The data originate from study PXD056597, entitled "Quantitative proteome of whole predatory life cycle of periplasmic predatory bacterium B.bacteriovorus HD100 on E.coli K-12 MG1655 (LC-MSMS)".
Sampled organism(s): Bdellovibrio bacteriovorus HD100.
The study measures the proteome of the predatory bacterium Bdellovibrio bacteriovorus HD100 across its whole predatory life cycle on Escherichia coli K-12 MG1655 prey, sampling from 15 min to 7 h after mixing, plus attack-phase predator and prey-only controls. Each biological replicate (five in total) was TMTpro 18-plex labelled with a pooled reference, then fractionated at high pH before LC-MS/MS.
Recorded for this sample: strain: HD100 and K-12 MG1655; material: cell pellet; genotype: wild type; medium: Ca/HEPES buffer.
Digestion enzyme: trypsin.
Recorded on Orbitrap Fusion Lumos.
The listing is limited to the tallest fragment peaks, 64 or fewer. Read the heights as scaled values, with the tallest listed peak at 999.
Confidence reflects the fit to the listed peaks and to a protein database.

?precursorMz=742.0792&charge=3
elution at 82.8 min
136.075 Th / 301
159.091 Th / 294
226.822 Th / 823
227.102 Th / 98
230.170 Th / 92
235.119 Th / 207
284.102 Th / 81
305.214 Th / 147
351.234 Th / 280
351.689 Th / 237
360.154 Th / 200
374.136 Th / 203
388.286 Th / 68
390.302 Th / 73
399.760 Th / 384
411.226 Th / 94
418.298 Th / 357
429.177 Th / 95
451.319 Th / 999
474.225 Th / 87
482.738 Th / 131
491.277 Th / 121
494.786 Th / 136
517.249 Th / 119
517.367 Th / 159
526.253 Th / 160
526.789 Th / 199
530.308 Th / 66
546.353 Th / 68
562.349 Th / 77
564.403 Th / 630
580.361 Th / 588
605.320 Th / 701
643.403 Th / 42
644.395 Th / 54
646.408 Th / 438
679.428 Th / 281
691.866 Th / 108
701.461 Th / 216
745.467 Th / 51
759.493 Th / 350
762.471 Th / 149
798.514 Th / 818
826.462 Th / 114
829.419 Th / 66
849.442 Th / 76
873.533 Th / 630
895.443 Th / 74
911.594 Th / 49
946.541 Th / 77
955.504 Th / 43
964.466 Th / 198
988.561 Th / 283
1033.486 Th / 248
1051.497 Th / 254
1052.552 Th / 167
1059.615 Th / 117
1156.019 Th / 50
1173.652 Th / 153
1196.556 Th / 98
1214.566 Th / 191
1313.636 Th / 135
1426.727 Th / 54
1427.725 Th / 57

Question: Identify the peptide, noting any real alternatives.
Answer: [+304.2071]-GENPFDSYVLPHLK[+304.2071]
Certainty: 0.99

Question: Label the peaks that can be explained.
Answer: 136.08 (immonium Y), 235.12 (internal PH), 305.21 (cleaved tag), 351.23 (y3^2+), 360.15 (internal PFD), 399.76 (y4^2+), 451.32 (y1), 491.28 (b2), 564.40 (y2), 605.32 (b3), 701.46 (y3), 798.51 (y4), 849.44 (b5), 911.59 (y5), 964.47 (b6), 1033.49 (b7-H2O), 1051.50 (b7), 1196.56 (b8-H2O), 1214.57 (b8), 1313.64 (b9), 1426.73 (b10), 1427.73 (b10 iso1)

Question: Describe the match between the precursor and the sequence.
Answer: Expected m/z 742.0801; deviation -1.2 ppm.

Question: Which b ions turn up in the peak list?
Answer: b2, b3, b5, b6, b7, b8, b9 and b10.